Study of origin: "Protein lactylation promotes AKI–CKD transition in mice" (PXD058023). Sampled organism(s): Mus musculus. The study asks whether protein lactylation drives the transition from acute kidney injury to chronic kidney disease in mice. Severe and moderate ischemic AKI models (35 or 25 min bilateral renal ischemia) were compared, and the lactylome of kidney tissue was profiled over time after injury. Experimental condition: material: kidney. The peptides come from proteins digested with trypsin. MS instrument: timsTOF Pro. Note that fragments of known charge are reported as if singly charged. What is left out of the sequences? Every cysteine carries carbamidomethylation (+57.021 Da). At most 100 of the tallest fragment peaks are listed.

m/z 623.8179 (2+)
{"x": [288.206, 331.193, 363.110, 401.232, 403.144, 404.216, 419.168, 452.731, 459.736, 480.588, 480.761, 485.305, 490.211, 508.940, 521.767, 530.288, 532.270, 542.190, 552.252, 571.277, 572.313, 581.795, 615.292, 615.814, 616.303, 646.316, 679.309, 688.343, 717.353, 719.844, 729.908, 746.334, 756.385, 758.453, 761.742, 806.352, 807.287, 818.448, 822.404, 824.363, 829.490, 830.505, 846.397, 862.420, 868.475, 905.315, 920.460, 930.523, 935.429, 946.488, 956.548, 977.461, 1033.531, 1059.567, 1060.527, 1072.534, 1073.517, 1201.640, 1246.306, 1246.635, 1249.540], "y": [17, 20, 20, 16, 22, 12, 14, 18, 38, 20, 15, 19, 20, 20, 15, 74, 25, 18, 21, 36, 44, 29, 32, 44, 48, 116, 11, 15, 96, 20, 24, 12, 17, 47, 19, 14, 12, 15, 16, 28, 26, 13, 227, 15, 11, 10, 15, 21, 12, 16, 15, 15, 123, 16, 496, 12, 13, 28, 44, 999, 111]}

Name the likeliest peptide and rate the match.
SVK[hydroxyisobutyryl]EAEDNIR
Estimated confidence: 0.90

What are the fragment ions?
288.206,y2
646.316,y5
717.353,y6
846.397,y7
1060.527,y8
401.232,b3
530.288,b4
1072.534,b9
521.767,y8-H2O²⁺
615.292,p-NH3²⁺
1246.635,p

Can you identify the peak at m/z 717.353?
That's y6 at m/z 717.353, in other words the last 6 residues (AEDNIR), charge 1+.